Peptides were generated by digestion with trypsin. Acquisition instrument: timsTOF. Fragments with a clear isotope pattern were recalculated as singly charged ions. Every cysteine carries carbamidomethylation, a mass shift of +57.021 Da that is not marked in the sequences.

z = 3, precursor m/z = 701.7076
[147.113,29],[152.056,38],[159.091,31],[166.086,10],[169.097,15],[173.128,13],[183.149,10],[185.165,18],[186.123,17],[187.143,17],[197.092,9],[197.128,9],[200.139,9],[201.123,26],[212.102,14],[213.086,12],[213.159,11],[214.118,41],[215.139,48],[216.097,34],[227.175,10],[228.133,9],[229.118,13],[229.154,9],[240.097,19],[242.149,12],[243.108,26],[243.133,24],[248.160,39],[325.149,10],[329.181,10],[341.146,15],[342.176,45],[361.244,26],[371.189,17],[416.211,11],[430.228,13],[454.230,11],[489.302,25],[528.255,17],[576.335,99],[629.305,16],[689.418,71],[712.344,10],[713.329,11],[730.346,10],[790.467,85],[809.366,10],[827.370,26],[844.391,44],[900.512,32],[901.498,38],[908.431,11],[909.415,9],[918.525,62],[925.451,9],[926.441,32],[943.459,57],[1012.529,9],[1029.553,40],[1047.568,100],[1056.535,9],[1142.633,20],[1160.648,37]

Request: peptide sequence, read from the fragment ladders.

The precursor m/z of 701.7076 at charge 3+ translates to a neutral mass of 2102.101 Da.

y ions: C-terminus first, starting mass water plus a proton (19.018):
y1 147.113: +128.095 = K
y2 248.160: +101.047 = T
y3 361.244: +113.084 = L/I
y4 489.302: +128.058 = Q
y5 576.335: +87.033 = S
y6 689.418: +113.083 = L/I
y7 790.467: +101.049 = T
y8 918.525: +128.058 = Q
y9 1047.568: +129.043 = E
y10 1160.648: +113.080 = L/I
MH+ exceeds the last y ion by 942.46, corresponding to a stretch that the mass alone does not identify

From the N-terminus, the b series, with one proton (1.007) as its origin:
b2 214.118: +213.111 = possibly G + R, or N + V (order not shown)
b3 342.176: +128.058 = Q
b4 528.255: +186.079 = W
b5 629.305: +101.050 = T
b6 730.346: +101.041 = T
b7 844.391: +114.045 = N
b8 943.459: +99.068 = V
b9 1056.535: +113.076 = L/I

Partial sequence: {213.111}QWTTNVLEQTLSQLTK. L stands for leucine or isoleucine, which have the same mass.

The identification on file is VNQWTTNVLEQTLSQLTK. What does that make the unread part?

213.111 Da is VN, whose residues add up to 213.111.
Its calculated mass is 2102.101 Da, and the precursor gives 2102.101.

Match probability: 99%
Interpreted peaks: 1047.568 (y9), 576.335 (y5), 790.467 (y7), 689.418 (y6), 918.525 (y8), 943.459 (b8), 215.139 (int. TL), 342.176 (b3), 844.391 (b7), 214.118 (b2), 1029.553 (y9-H2O), 248.160 (y2), 901.498 (y8-NH3), 1160.648 (y10), 216.097 (int. TN), 926.441 (b8-NH3), 900.512 (y8-H2O), 159.091 (immonium W), 147.113 (y1), 361.244 (y3), 827.370 (b7-NH3), 201.123 (int. LS), 243.108 (int. NQ), 489.302 (y4), 243.133 (int. LE), 1142.633 (y10-H2O), 185.165 (int. VL-CO), 186.123 (a2), 528.255 (b4), 371.189 (int. LEQ), 187.143 (int. TL-CO), 629.305 (b5), 173.128 (int. LS-CO), 430.228 (int. QTLS), 242.149 (int. QL), 213.159 (int. VL), 713.329 (b6-NH3), 416.211 (int. TTNV), 325.149 (b3-NH3), 329.181 (int. LSQ), 730.346 (b6), 712.344 (b6-H2O), 197.128 (int. TL-H2O), 1056.535 (b9), 925.451 (b8-H2O), 197.092 (b2-NH3)